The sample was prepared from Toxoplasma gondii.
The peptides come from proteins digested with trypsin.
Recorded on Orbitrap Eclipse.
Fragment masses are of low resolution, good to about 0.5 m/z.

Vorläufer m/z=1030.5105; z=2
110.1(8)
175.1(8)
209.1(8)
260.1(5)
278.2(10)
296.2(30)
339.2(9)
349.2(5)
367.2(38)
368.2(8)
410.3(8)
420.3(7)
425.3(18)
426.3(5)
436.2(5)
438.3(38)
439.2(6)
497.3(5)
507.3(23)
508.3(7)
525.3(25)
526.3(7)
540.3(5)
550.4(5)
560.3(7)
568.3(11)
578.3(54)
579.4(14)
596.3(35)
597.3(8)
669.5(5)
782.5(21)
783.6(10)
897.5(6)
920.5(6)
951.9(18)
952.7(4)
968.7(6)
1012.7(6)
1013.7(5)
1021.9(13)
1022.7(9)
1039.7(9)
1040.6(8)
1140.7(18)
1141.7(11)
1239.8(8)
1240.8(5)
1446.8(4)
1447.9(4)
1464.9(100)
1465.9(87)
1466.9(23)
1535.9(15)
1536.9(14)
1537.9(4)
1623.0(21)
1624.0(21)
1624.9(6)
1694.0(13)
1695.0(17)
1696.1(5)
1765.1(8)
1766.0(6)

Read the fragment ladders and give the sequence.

Precursor m/z 1030.5105 at 2+ works out to 2059.006 Da neutral mass.

Here is the y series, read from the C-terminus and starting from water plus a proton (19.018):
y1 175.1: +156.1 = R
y3 425.3: +250.2 = a gap that could be H + L/I, or S + Y
y4 540.3: +115.0 = D
y5 669.5: +129.2 = E
y6 782.5: +113.0 = L/I
y7 897.5: +115.0 = D
y8 968.7: +71.2 = A
y9 1039.7: +71.0 = A
y10 1140.7: +101.0 = T
y11 1239.8: +99.1 = V
y13 1464.9: +225.1 = a gap that could be K/Q + P
y14 1535.9: +71.0 = A
y15 1623.0: +87.1 = S
y16 1694.0: +71.0 = A
y17 1765.1: +71.1 = A
From: last y ion; to: whole peptide (MH+); difference: 294.9 = a stretch of undetermined residues

b series | from N-terminus | start H+ (1.007):
b(n) 296.2: +295.2 = a stretch of undetermined residues
b(n) 367.2: +71.0 = A
b(n) 438.3: +71.1 = A
b(n) 525.3: +87.0 = S
b(n) 596.3: +71.0 = A
b(n) 920.5: +324.2 = a stretch of undetermined residues

From these steps alone: [295.2]AASA[225.1]VTAADLED[250.2]R. L stands for leucine or isoleucine, which have the same mass.

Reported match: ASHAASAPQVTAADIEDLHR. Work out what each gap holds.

295.2 = ASH (calculated 295.128)
225.1 = PQ (calculated 225.111)
250.2 = LH (calculated 250.143)
Whole peptide: calculated 2059.008 Da, measured 2059.006.

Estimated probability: 0.99
Peak identities: 175.1 y(1), 425.3 y(3), 540.3 y(4), 669.5 y(5), 782.5 y(6), 897.5 y(7), 968.7 y(8), 1039.7 y(9), 1140.7 y(10), 1239.8 y(11), 1464.9 y(13), 1535.9 y(14), 1623.0 y(15), 1694.0 y(16), 1765.1 y(17), 951.9 y(18)²⁺, 296.2 b(3), 367.2 b(4), 438.3 b(5), 525.3 b(6), 596.3 b(7), 920.5 b(10), 1446.8 y(13)-H2O, 1447.9 y(13)-NH3, 278.2 b(3)-H2O, 349.2 b(4)-H2O, 420.3 b(5)-H2O, 507.3 b(6)-H2O, 578.3 b(7)-H2O, 339.2 a(4), 410.3 a(5), 497.3 a(6), 568.3 a(7), 1021.9 prec-H2O²⁺, 110.1 immonium H, 368.2 b(4) isotope, 426.3 y(3) isotope, 439.2 b(5) isotope, 526.3 b(6) isotope, 579.4 b(7)-H2O isotope, 597.3 b(7) isotope, 783.6 y(6) isotope, 1040.6 y(9) isotope, 1141.7 y(10) isotope, 1240.8 y(11) isotope, 1465.9 y(13) isotope, 1536.9 y(14) isotope, 1624.0 y(15) isotope, 1766.0 y(17) isotope